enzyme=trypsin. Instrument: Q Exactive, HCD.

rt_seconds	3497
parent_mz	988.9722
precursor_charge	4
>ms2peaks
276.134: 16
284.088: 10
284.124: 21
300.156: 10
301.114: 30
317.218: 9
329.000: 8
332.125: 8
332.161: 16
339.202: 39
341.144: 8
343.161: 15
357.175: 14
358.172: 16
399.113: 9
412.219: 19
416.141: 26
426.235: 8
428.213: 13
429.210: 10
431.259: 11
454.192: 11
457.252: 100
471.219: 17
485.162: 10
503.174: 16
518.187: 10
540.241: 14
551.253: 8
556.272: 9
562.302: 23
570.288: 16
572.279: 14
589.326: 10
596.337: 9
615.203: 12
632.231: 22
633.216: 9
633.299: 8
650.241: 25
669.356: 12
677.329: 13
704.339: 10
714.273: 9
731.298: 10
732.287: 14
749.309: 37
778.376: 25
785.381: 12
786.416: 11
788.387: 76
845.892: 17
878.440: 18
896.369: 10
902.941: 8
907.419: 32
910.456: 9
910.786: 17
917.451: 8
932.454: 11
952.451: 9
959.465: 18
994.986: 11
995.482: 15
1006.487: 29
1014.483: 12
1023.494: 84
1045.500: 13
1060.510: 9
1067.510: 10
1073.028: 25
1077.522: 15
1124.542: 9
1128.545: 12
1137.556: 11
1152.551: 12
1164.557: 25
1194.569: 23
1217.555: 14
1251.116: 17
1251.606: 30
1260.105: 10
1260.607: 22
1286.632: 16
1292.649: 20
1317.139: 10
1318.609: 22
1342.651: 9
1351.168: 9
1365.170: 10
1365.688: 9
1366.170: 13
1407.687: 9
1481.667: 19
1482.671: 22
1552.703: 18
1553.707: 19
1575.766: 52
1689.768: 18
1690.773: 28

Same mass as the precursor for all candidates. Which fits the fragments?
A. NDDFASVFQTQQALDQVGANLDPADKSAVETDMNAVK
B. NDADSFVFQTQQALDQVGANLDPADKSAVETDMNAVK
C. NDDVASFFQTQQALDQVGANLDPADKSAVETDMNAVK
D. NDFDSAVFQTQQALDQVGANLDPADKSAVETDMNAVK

It is B, NDADSFVFQTQQALDQVGANLDPADKSAVETDMNAVK. Matching the b and y ions to the spectrum gives 26 for A, 28 for B, 25 for C and 26 for D.

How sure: 0.99
Assignments: y3 = 317.218; y4 = 431.259; y5 = 562.302; y6 = 677.329; y7 = 778.376; y8 = 907.419; y9 = 1006.487; y10 = 1077.522; y11 = 1164.557; y12 = 1292.649; y13 = 1407.687; y13^2 = 704.339; y15 = 1575.766; y15^2 = 788.387; y16^2 = 845.892; y18^2 = 959.465; y19^2 = 994.986; y20^2 = 1023.494; y21^2 = 1073.028; y23^2 = 1194.569; y24^2 = 1251.116; y25^2 = 1286.632; b3 = 301.114; b4 = 416.141; b5 = 503.174; b6 = 650.241; b7 = 749.309; b8 = 896.369; y20-H2O^2 = 1014.483; y22-NH3^2 = 1128.545; b3-NH3 = 284.088; b4-NH3 = 399.113; b5-H2O = 485.162; b6-H2O = 632.231; b6-NH3 = 633.216; b7-H2O = 731.298; b7-NH3 = 732.287; int FQ = 276.134; int DPA = 284.124; int ALD = 300.156; int DQV = 343.161; int LDQ = 357.175; int QTQ = 358.172; int PADK = 412.219; int QALD = 428.213; int TQQA = 429.210; int PADKSA = 570.288; y19^2 13C = 995.482
Probable second peptide in the scan: YAPIQSGIMVTIHAYTGDQMTLDGPQR [z=3] - b3 = 332.161; y4 = 457.252; y5 = 572.279; y8 = 917.451; y11 = 1217.555; y12 = 1318.609; y13 = 1481.667; y14 = 1552.703; y15 = 1689.768